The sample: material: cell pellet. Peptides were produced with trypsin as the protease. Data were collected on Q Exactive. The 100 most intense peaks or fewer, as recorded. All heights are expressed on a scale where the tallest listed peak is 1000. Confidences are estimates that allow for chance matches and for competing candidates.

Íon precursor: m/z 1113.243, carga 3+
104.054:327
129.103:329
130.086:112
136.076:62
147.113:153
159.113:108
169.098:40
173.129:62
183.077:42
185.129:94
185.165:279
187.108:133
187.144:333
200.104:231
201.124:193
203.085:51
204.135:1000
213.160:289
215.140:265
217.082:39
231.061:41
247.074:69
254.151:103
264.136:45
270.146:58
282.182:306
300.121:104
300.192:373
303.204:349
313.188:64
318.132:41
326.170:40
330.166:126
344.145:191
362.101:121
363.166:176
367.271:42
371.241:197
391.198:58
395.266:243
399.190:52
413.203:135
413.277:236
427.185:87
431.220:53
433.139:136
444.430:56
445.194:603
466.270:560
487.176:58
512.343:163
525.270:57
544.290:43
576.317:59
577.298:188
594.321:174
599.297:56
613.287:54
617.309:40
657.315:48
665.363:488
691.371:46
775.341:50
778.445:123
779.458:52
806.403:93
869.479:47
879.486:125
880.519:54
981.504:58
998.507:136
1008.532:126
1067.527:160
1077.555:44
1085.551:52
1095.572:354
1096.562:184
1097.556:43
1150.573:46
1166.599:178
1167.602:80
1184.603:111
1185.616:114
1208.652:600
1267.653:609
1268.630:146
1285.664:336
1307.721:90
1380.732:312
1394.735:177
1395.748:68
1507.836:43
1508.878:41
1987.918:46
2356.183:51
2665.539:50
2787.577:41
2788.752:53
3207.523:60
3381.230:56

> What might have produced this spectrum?
- LVSLVNNEESVTIDDMALSVISETIAQYVGK	99%

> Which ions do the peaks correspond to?
104.05 → Imm-M
129.10 → y1-H2O
130.09 → y1-NH3
136.08 → Imm-Y
147.11 → y1
173.13 → int(SL-CO)
185.13 → int(AL)
185.17 → a2
187.11 → y2-NH3
187.14 → int(TI-CO)
200.10 → int(AQ)
201.12 → int(SL)
203.09 → int(MA)
204.14 → y2
213.16 → b2
215.14 → int(TI)
217.08 → int(ES)
231.06 → int(DD)
247.07 → int(DM)
282.18 → b3-H2O
300.12 → int(SET-H2O)
300.19 → b3
303.20 → y3
313.19 → int(IAQ)
318.13 → int(SET)
330.17 → int(TID)
344.15 → int(IDD)
362.10 → int(DDM)
363.17 → int(AQY)
391.20 → int(QYV)
395.27 → b4-H2O
413.28 → b4
433.14 → int(DDMA)
445.19 → int(EESV)
466.27 → y4
487.18 → int(NNEE)
512.34 → b5
577.30 → y5-NH3
594.32 → y5
665.36 → y6
778.45 → y7
869.48 → b8
879.49 → y8
981.50 → b9-NH3
998.51 → b9
1008.53 → y9
1067.53 → b10-H2O
1077.56 → y20++
1085.55 → b10
1095.57 → y10
1166.60 → b11-H2O
1167.60 → b11-H2O isotope
1184.60 → b11
1185.62 → b11 isotope
1208.65 → y11
1267.65 → b12-H2O
1268.63 → b12-NH3
1285.66 → b12
1307.72 → y12
1380.73 → b13-H2O
1394.74 → y13
1395.75 → y13 isotope
1507.84 → y14

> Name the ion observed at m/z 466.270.
That's y4 at m/z 466.270, in other words the last 4 residues (YVGK), charge 1+.

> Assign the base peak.
The identity of the m/z 204.135 peak is y2: the last 2 residues (GK), charge 1+.

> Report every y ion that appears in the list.
y1, y2, y3, y4, y5, y6, y7, y8, y9, y10, y11, y12, y13, y14 and y20.

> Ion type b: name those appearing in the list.
b2, b3, b4, b5, b8, b9, b10, b11 and b12.